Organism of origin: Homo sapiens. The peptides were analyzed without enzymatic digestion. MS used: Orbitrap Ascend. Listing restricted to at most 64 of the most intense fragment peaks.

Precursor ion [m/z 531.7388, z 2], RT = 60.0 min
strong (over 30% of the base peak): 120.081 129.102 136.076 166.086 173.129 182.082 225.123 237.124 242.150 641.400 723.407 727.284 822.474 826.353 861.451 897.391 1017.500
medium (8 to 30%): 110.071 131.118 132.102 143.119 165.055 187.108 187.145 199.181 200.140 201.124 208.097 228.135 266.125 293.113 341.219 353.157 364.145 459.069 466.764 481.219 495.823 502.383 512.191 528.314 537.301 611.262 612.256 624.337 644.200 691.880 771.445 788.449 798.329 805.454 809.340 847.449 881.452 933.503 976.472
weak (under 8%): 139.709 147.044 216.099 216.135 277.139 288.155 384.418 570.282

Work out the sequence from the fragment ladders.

The precursor's neutral mass is 1061.463 Da, given m/z 531.7388 and charge 2+.

b ions in order from the N-terminus, measured from a proton (1.007):
b2 216.099: +215.092 = a gap that may be N + T, or Q + S (this step gives no order)
b3 353.157: +137.058 = H
b4 481.219: +128.062 = Q
b5 612.256: +131.037 = M
b6 727.284: +115.028 = D
b7 826.353: +99.069 = V
b8 897.391: +71.038 = A
Subtract the last b ion from the whole peptide (MH+, less water): 147.07 = F

These singly charged ions give only part of the sequence: [215.092 Da]HQMDVAF.

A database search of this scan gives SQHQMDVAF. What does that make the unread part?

The gap of 215.092 is SQ, calculated 215.091.
Total: 1061.460 Da calculated, 1061.463 Da from the precursor.

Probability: 0.99
Fragment matches: y1 at 166.086, y2 at 237.124, b2 at 216.099, b3 at 353.157, b4 at 481.219, b5 at 612.256, b6 at 727.284, b6 2+ at 364.145, b7 at 826.353, b8 at 897.391, int(HQMD) at 512.191, H immonium at 110.071, F immonium at 120.081